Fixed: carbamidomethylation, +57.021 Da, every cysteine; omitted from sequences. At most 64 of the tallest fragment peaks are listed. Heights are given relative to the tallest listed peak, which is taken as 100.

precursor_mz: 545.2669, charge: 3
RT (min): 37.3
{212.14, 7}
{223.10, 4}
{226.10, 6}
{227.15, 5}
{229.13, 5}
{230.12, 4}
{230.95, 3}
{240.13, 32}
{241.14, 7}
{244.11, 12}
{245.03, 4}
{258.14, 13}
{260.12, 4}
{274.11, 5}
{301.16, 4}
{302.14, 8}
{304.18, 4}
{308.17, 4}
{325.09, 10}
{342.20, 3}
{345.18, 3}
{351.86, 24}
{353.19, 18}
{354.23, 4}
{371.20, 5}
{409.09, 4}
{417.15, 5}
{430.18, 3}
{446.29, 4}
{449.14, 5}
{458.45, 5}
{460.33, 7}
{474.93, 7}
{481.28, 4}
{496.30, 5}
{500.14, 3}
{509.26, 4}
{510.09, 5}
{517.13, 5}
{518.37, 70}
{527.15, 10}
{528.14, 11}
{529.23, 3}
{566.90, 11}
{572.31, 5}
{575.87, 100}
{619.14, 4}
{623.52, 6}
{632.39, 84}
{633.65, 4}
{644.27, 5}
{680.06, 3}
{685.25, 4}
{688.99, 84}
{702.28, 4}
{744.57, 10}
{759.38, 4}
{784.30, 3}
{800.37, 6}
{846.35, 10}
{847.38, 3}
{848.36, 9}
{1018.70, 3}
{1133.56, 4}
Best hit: EQLLDSMDLERER, near certain
Mass error: +0.7 ppm
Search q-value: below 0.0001
Taxon: Bacillus subtilis
Precursor neutral mass: 1632.779 Da
Labelled peaks:
  304.18 y2+
  460.33 y3+
  702.28 y5+
  351.86 y5++
  474.93 y7++
  518.37 y8++
  575.87 y9++
  632.39 y10++
  688.99 y11++
  258.14 b2+
  371.20 b3+
  572.31 y4-NH3+
  566.90 y9-H2O++
  240.13 b2-H2O+
  353.19 b3-H2O+

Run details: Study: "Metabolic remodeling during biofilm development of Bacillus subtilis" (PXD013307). Organism of origin: Bacillus subtilis subsp. subtilis NCIB 3610 = ATCC 6051 = DSM 10. Recorded for this sample: strain: NCIB 3610; material: pellicle biofilm cells; time: 28 h. The digesting enzyme was trypsin. Frag. method: HCD. Low-resolution MS/MS; allow 0.5 m/z on fragment masses.